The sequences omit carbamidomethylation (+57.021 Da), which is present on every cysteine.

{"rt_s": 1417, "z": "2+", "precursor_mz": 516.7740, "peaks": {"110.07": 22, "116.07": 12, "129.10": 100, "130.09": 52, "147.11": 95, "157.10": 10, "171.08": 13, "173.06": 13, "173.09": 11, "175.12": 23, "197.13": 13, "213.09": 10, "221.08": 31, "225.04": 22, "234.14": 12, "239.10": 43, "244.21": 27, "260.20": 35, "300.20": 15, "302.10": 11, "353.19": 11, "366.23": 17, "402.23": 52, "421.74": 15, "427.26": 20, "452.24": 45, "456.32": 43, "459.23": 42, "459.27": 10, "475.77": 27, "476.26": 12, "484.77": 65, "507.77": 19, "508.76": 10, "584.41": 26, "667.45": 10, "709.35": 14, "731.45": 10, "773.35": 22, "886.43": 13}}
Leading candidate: N[Deamidated]GEM[Oxidation]KPVIK (0.99)
Molecular formula: C44H77N11O15S | Monoisotopic mass: 1031.5321 Da | Error: +1.3 ppm | Bond coverage: 6 of 8
Fragment assignments: y1-H2O = 129.10 | y1-NH3 = 130.09 | y1 = 147.11 | b2 = 173.06 | y2 = 260.20 | b3 = 302.10 | y6²⁺ = 366.23 | y7-H2O²⁺ = 421.74 | y4 = 456.32 | precursor-CH4SO²⁺ = 484.77 | precursor-H2O²⁺ = 507.77 | y5 = 584.41 | y6-CH4SO = 667.45 | b7-CH4SO = 709.35 | y6 = 731.45 | b7 = 773.35 | b8 = 886.43

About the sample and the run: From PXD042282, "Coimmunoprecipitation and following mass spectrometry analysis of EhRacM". Taxon: Entamoeba histolytica HM-1:IMSS. Sample conditions: strain: HM-1:IMSS; material: trophozoites; genotype: empty vector (pEhEx-HA mock); treatment: DSP crosslinking; medium: BIS medium; extract: anti-HA co-immunoprecipitation eluate. Proteins were subjected to digestion with trypsin. Spectra from Orbitrap Fusion Lumos.